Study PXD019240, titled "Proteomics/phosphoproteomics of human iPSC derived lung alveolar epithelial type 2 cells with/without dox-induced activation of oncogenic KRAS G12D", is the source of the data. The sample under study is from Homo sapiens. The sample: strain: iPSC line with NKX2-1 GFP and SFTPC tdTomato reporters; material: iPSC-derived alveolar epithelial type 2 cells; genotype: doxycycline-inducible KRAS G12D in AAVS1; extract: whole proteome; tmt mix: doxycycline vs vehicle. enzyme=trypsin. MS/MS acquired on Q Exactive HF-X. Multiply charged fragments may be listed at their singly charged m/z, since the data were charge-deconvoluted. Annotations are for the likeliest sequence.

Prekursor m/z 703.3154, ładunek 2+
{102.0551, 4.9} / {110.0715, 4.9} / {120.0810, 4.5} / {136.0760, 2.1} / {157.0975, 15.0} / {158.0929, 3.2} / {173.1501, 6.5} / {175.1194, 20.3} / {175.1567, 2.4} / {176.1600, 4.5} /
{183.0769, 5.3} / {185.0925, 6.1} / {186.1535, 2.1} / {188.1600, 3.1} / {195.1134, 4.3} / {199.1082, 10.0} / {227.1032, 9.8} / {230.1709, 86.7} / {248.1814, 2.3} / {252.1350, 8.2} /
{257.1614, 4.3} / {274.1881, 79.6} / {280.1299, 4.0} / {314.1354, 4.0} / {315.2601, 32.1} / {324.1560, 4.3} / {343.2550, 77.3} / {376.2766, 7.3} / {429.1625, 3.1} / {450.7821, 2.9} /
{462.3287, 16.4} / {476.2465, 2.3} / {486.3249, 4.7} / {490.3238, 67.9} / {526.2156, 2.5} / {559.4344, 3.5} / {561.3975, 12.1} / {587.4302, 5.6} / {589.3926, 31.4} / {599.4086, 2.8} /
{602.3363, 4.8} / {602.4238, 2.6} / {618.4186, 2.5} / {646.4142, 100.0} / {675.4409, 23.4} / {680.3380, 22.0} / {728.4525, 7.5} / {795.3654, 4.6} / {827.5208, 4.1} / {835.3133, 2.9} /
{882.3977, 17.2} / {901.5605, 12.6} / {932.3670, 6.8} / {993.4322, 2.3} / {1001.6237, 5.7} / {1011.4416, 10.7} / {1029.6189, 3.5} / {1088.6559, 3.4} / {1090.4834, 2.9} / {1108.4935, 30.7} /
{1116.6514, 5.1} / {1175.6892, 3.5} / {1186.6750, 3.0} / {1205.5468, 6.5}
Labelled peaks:
- y1 +R, 175.1194
- y2 +V, 274.1881
- y4 +SD, 476.2465
- y6 +GF, 680.3380
- y7 +D, 795.3654
- y8 +S, 882.3977
- y9 +E, 1011.4416
- y10 +P, 1108.4935
- y11 +P, 1205.5468
- y1-NH3, 158.0929
- y2-NH3, 257.1614
- y9-H2O, 993.4322
- y10-H2O, 1090.4834
- b2-H2O, 183.0769
- b3-H2O, 280.1299
- internal PES, 314.1354
- internal PPE, 324.1560
- internal PESD, 429.1625
- internal PPESD, 526.2156
- immonium E, 102.0551
- immonium F, 120.0810
Sequences that fit:
  [+42.0106]-ASPPESDGFSDVR (near certain, 99%)
Mods: acetylation on the N-terminus | Chemical formula: C59H88N16O24 | Precursor mass error: +0.4 ppm | Intensity explained: 28% | Bonds covered: 9 of 12 | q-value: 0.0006 | From protein: Insulin receptor substrate 1 (IRS1, P35568) | Location: 2-14 | Protein's organism: Homo sapiens | Measured neutral mass: 1404.616 Da | Order not shown by the fragments: A1-S2, G8-F9, S10-D11